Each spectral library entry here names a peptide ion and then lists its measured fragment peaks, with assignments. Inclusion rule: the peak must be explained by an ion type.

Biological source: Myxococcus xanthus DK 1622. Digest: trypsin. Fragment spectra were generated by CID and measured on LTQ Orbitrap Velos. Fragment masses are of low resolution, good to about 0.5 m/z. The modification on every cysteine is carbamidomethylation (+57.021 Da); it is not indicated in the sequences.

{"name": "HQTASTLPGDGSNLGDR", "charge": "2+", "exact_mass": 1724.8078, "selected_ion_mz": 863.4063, "data": {"266.24": [6, "b2+"],"608.46": [6, "b6-H2O+"],"711.41": [6, "a7+"],"718.42": [43, "y7+"],"719.38": [11, "y7+ 13C"],"721.42": [22, "b7-H2O+"],"739.42": [46, "b7+"],"740.41": [14, "b7+ 13C"],"819.55": [12, "b8-NH3+"],"833.38": [14, "y8+"],"854.39": [14, "p-H2O++"],"890.52": [5, "y9+"],"987.54": [100, "y10+"],"988.53": [57, "y10+ 13C"],"1008.55": [20, "b10+"],"1009.65": [8, "b10+ 13C"],"1100.59": [14, "y11+"],"1101.63": [7, "y11+ 13C"],"1201.75": [11, "y12+"],"1202.65": [6, "y12+ 13C"],"1288.69": [11, "y13+"],"1289.70": [8, "y13+ 13C"],"1359.74": [13, "y14+"],"1360.78": [10, "y14+ 13C"],"1442.83": [7, "y15-H2O+"],"1443.82": [12, "y15-NH3+"],"1460.88": [29, "y15+"],"1461.86": [19, "y15+ 13C"]}}
Match confidence: 99%

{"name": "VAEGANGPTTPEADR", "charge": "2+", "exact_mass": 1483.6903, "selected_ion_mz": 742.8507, "data": {"339.21": [7, "b4-H2O+"],"361.27": [7, "y3+"],"525.34": [12, "b6-NH3+"],"542.35": [18, "b6+"],"581.32": [9, "b7-H2O+"],"582.30": [12, "b7-NH3+"],"587.31": [100, "y5+"],"588.27": [29, "y5+ 13C"],"599.42": [14, "b7+"],"688.44": [25, "y6+"],"734.04": [33, "p-H2O++"],"880.54": [16, "b10-H2O+"],"886.50": [37, "y8+"],"887.55": [20, "y8+ 13C"],"898.52": [16, "b10+"],"943.51": [47, "y9+"],"944.58": [31, "y9+ 13C"],"1057.58": [33, "y10+"],"1058.77": [19, "y10+ 13C"],"1185.60": [7, "y12+"]}}
Match confidence: 99%

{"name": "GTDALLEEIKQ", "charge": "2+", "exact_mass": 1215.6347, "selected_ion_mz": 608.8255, "data": {"275.15": [34, "y2+"],"345.32": [8, "b4+"],"388.29": [14, "y3+"],"458.25": [24, "b5+"],"459.24": [9, "b5+ 13C"],"517.47": [9, "y4+"],"571.53": [27, "y10-H2O++ or b6+"],"599.72": [26, "p-H2O++"],"646.39": [39, "y5+"],"683.40": [27, "b7-NH3+"],"700.55": [23, "b7+"],"759.49": [42, "y6+"],"829.50": [21, "b8+"],"872.72": [17, "y7+"],"924.57": [19, "b9-H2O+"],"942.55": [100, "b9+"],"943.63": [35, "y8+"],"1070.59": [83, "b10+"],"1071.69": [42, "b10+ 13C"]}}
Match confidence: 99%